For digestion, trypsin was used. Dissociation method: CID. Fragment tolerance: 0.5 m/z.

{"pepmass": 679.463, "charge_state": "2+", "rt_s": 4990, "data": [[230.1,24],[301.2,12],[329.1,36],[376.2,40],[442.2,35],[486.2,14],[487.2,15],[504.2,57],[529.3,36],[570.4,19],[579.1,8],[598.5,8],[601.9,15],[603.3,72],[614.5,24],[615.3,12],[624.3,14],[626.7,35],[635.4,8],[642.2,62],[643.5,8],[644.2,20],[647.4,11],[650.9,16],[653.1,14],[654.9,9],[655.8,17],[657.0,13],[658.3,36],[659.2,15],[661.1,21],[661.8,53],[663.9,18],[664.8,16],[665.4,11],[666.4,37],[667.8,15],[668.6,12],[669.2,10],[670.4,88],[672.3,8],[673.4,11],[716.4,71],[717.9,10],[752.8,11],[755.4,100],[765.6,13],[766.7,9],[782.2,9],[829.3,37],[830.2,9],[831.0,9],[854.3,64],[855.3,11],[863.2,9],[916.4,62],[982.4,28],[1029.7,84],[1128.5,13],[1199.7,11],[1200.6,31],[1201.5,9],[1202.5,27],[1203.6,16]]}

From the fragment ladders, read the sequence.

The precursor is at m/z 679.463, its charge is 2+, and its neutral mass is 1356.911 Da.

y series from the C-terminal end, starting value H2O + H+ (19.018):
y1 376.2: +357.2 = K(+229.16)
y2 504.2: +128.0 = Q
y3 603.3: +99.1 = V
y4 716.4: +113.1 = L/I
y5 829.3: +112.9 = L/I
y6 916.4: +87.1 = S
y7 1029.7: +113.3 = L/I
Remaining mass between the last y ion and MH+: 328.2 = V with the terminal +229.16

b ladder, starting at 1.007 for a proton, read from the N-terminus:
b1 329.1: +328.1 = V with the terminal +229.16
b2 442.2: +113.1 = L/I
b3 529.3: +87.1 = S
b4 642.2: +112.9 = L/I
b5 755.4: +113.2 = L/I
b6 854.3: +98.9 = V
b7 982.4: +128.1 = Q
Mass difference, last b ion to MH+ minus H2O: 357.5 = K(+229.16)

matched_peptide = (+229.16)-VLSLLVQK(+229.16); calculated_mass = 1356.911 Da. Note that the steps do not separate L from I.

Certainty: very high, 99%
Ions assigned: 755.4: b5, 670.4: precursor-H2O^2+, 1029.7: y7, 603.3: y3, 716.4: y4, 854.3: b6, 642.2: b4, 916.4: y6, 504.2: y2, 376.2: y1, 829.3: y5, 529.3: b3, 329.1: b1, 442.2: b2, 982.4: b7, 487.2: y2-NH3, 624.3: b4-H2O, 486.2: y2-H2O, 301.2: a1, 855.3: b6 iso1, 830.2: y5 iso1